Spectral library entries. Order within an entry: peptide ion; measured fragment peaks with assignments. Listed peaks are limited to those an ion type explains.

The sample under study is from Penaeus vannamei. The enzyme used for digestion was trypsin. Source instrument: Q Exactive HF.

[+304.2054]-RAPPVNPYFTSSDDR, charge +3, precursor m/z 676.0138
(136.076, 25%) = imm. Y
(158.092, 19%) = y(1)-NH3
(175.119, 100%) = y(1)
(290.145, 36%) = y(2)
(315.204, 34%) = b(3) 2+
(363.729, 35%) = b(4) 2+
(413.265, 15%) = b(5) 2+
(470.286, 59%) = b(6) 2+
(518.814, 15%) = b(7) 2+
(680.285, 20%) = y(6)
(827.350, 27%) = y(7)
(939.565, 28%) = b(6)
(1087.471, 17%) = y(9)
Confidence: 99%

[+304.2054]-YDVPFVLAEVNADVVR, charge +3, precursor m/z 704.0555
(102.055, 6%) = imm. E
(157.134, 6%) = internal-LA-CO
(175.119, 24%) = y(1)
(185.128, 11%) = internal-LA
(186.087, 7%) = internal-NA
(201.087, 10%) = internal-AE
(213.159, 5%) = internal-VL
(214.118, 4%) = internal-VN
(217.133, 9%) = internal-PF-CO
(245.128, 23%) = internal-PF
(257.160, 4%) = y(2)-NH3
(274.187, 9%) = y(2)
(305.210, 5%) = intact tag
(314.170, 6%) = internal-LAE
(344.196, 9%) = internal-VPF
(373.255, 26%) = y(3)
(468.275, 10%) = b(1)
(488.280, 13%) = y(4)
(559.318, 10%) = y(5)
(583.299, 62%) = b(2)
(654.379, 5%) = a(3)
(673.363, 44%) = y(6)
(682.368, 100%) = b(3)
(772.431, 35%) = y(7)
(898.497, 8%) = a(5)
(901.471, 41%) = y(8)
(926.488, 63%) = b(5)
(972.511, 45%) = y(9)
(997.567, 7%) = a(6)
(1025.555, 39%) = b(6)
(1085.603, 21%) = y(10)
(1138.635, 4%) = b(7)
Confidence: 99%

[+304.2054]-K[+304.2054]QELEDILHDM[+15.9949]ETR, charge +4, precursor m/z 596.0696
(102.055, 5%) = imm. E
(110.071, 43%) = imm. H
(175.119, 8%) = y(1)
(276.166, 24%) = y(2)
(369.257, 17%) = b(1) 2+
(370.669, 21%) = y(6)-CH4SO 2+
(402.668, 16%) = y(6) 2+
(433.286, 9%) = b(2) 2+
(488.245, 11%) = y(4)-CH4SO
(497.808, 18%) = b(3) 2+
(515.753, 4%) = y(8) 2+
(552.242, 4%) = y(4)
(554.351, 7%) = b(4) 2+
(580.069, 24%) = precursor-CH4SO 4+
(580.318, 21%) = precursor-CH4SO 4+ isotope
(591.817, 4%) = precursor-NH3 4+
(603.272, 22%) = y(5)-CH4SO
(610.678, 8%) = b(10) 3+
(618.870, 8%) = b(5) 2+
(667.270, 11%) = y(5)
(676.384, 100%) = b(6) 2+
(702.698, 3%) = b(12) 3+
(732.926, 22%) = b(7) 2+
(740.331, 22%) = y(6)-CH4SO
(789.466, 8%) = b(8) 2+
(804.331, 14%) = y(6)
(853.414, 8%) = y(7)-CH4SO
(917.415, 4%) = y(7)
Confidence: 99%

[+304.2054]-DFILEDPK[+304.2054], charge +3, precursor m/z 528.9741
(102.055, 8%) = imm. E
(274.688, 34%) = y(2) 2+
(358.158, 5%) = internal-LED
(392.238, 4%) = a(1)
(420.237, 28%) = b(1)
(451.313, 100%) = y(1)
(539.310, 9%) = a(2)
(548.369, 51%) = y(2)
(567.305, 46%) = b(2)
(652.396, 8%) = a(3)
(680.390, 38%) = b(3)
(793.477, 8%) = b(4)
Confidence: 98%